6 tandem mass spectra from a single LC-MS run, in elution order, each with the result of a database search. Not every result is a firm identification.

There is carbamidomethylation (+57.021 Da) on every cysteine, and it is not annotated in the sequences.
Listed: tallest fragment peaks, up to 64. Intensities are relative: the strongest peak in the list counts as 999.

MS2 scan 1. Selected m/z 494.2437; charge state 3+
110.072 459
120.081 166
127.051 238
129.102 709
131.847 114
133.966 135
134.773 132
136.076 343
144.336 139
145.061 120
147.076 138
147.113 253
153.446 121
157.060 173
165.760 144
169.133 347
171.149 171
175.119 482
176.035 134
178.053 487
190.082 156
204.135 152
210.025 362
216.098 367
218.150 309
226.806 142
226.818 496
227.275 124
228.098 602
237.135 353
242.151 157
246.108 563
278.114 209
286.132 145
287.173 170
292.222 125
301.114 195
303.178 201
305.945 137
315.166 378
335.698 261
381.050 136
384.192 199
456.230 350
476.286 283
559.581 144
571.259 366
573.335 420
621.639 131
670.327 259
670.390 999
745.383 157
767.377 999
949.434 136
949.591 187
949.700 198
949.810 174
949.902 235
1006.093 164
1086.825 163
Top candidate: DGQSQVVPVDGSHR [fairly high, 90%]
Chemical formula: C60H97N21O23
Share of listed intensity explained: 24%
Peak assignments: 767.377 y7; 175.119 y1; 110.072 immonium H; 315.166 internal SQV; 571.259 y5; 456.230 y4; 670.327 y6; 384.192 y7^2; 301.114 b3; 286.132 y5^2; 145.061 a2

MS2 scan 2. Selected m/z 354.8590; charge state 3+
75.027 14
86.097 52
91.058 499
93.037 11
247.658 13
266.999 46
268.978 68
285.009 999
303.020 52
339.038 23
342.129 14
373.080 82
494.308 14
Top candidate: LNPEDPHLK [low, 60%]
Peak assignments: 86.097 immonium L/I; 494.308 y4; 247.658 y4^2

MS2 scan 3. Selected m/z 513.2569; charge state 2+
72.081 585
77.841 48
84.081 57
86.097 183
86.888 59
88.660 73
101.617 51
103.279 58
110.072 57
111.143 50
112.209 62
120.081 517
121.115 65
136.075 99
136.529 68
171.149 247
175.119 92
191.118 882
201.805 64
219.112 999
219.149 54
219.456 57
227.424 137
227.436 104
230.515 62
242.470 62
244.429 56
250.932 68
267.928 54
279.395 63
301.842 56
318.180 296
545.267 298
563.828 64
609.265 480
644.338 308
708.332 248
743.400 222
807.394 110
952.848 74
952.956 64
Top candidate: AFVVGTM(+15.99)ER [fairly high, 95%]
Chemical formula: C44H72N12O14S
Share of listed intensity explained: 69%
Peak assignments: 219.112 b2; 191.118 a2; 72.081 immonium V; 120.081 immonium F; 609.265 y5; 644.338 y6-CH4SO; 545.267 y5-CH4SO; 318.180 b3; 708.332 y6; 743.400 y7-CH4SO; 807.394 y7; 175.119 y1

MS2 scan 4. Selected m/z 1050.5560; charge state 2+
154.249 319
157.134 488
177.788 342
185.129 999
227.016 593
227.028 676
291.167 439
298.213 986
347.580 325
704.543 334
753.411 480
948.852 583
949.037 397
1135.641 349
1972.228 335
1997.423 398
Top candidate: ALILCGGYSVVDVTTFIGSK [low, 60%]
Peak assignments: 185.129 b2; 298.213 b3; 157.134 a2; 753.411 y7; 291.167 y3

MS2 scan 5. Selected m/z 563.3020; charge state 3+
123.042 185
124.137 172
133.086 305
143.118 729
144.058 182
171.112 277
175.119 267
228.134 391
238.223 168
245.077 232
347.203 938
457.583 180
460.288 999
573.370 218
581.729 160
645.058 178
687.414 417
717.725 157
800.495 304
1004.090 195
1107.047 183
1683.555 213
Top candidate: GLGTDEDSILNLLTAR [high, 99%]
Chemical formula: C71H122N20O27
Share of listed intensity explained: 68%
Peak assignments: 460.288 y4; 347.203 y3; 143.118 a2; 687.414 y6; 228.134 b3; 800.495 y7; 171.112 b2; 175.119 y1; 245.077 internal DE; 573.370 y5

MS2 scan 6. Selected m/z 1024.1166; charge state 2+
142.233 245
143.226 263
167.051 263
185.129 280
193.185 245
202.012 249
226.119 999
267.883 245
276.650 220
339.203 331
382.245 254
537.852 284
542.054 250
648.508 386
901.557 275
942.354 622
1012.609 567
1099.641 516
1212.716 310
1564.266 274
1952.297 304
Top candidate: ALAPQLAGLLSPGSVLLLSAR [low, 60%]
Peak assignments: 1012.609 y10; 1099.641 y11; 339.203 internal PQL; 1212.716 y12; 185.129 b2

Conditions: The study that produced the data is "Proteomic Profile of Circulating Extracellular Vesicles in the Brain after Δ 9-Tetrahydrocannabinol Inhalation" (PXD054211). In terms of species, the sample is from Rattus norvegicus. The study asks whether inhaled delta-9-tetrahydrocannabinol (THC) changes the protein cargo of extracellular vesicles circulating in rat cerebrospinal fluid. Male and female rats received acute (single 1 h session) or chronic (14 days) aerosolized THC or vehicle; CSF from 3 rats of the same sex and treatment was pooled per sample and EVs were analysed by label-free proteomics. Recorded for this sample: strain: Wistar; material: cerebrospinal fluid extracellular vesicles; extract: size-exclusion EV isolation, RIPA lysis, tryptic digest. The peptides result from digestion with trypsin. Instrument of acquisition: Q Exactive HF-X.